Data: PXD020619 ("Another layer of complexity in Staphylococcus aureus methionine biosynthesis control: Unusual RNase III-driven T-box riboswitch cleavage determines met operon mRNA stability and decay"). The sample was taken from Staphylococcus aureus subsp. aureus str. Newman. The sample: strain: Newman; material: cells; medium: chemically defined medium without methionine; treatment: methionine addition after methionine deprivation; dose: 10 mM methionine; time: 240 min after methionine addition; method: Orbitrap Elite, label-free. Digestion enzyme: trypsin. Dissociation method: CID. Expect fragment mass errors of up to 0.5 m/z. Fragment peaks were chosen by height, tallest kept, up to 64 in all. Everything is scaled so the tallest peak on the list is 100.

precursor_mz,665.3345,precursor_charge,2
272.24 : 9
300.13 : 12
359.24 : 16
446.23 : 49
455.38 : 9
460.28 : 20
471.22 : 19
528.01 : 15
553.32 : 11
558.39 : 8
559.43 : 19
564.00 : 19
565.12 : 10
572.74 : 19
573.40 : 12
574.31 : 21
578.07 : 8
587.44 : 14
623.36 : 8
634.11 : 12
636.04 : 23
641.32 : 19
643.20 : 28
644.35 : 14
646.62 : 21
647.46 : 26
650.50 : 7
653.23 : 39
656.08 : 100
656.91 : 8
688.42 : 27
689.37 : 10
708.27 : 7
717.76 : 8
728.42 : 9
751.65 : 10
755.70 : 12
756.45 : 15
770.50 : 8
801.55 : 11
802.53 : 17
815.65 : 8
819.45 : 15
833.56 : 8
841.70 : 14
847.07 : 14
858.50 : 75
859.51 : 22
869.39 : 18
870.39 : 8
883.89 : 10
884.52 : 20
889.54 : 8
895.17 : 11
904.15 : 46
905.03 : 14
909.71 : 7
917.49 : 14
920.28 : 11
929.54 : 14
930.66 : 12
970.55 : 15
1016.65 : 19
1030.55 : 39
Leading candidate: [+57.0215]-IELDDIQPSSR, probability 0.65; else IE[+57.0215]LDDIQPSSR, probability 0.10
Same sequence; the site is what is uncertain.
Interpreted peaks (best match): 446.23 [y4], 574.31 [y5], 802.53 [y7], 917.49 [y8], 1030.55 [y9], 300.13 [b2], 756.45 [b6], 884.52 [b7], 272.24 [a2], 728.42 [a6], 656.08 [precursor-18^2]